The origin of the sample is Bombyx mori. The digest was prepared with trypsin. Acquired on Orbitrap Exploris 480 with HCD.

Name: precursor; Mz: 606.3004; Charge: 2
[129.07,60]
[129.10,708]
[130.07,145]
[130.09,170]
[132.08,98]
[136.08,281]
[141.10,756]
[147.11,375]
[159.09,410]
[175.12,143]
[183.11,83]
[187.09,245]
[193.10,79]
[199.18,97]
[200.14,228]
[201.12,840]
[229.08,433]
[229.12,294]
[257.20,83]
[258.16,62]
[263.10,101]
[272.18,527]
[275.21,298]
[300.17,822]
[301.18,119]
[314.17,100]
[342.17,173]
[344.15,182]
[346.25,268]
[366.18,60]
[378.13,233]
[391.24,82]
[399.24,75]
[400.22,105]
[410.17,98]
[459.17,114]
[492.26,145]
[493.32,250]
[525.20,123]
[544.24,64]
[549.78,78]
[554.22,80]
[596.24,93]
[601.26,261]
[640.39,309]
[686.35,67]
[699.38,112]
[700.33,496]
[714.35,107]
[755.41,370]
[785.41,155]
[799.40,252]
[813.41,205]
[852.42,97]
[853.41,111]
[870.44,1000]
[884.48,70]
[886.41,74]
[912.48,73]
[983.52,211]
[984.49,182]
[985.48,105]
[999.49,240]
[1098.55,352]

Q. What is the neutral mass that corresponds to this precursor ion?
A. It is 1210.586 Da, since (m/z − 1.00728) × 2 gives that value.

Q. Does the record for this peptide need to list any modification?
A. Reportable modification: yes; acetylation on the N-terminus.

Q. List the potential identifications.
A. [+42.0106]-ADLDDFFAKK
ID confidence: 0.99
Also possible: nothing close

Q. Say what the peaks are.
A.
| m/z | ion |
|---|---|
| 129.10 | y1-H2O |
| 130.09 | y1-NH3 |
| 147.11 | y1 |
| 229.08 | b2 |
| 257.20 | y2-H2O |
| 275.21 | y2 |
| 314.17 | a3 |
| 342.17 | b3 |
| 344.15 | internal DLD |
| 346.25 | y3 |
| 366.18 | internal FFA |
| 378.13 | internal DDF |
| 410.17 | internal DFF |
| 459.17 | internal DLDD |
| 492.26 | y8++ |
| 493.32 | y4 |
| 549.78 | y9++ |
| 554.22 | b5-H2O |
| 640.39 | y5 |
| 755.41 | y6 |
| 852.42 | y7-H2O |
| 853.41 | y7-NH3 |
| 870.44 | y7 |
| 983.52 | y8 |
| 1098.55 | y9 |

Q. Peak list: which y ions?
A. y1, y2, y3, y4, y5, y6, y7, y8 and y9.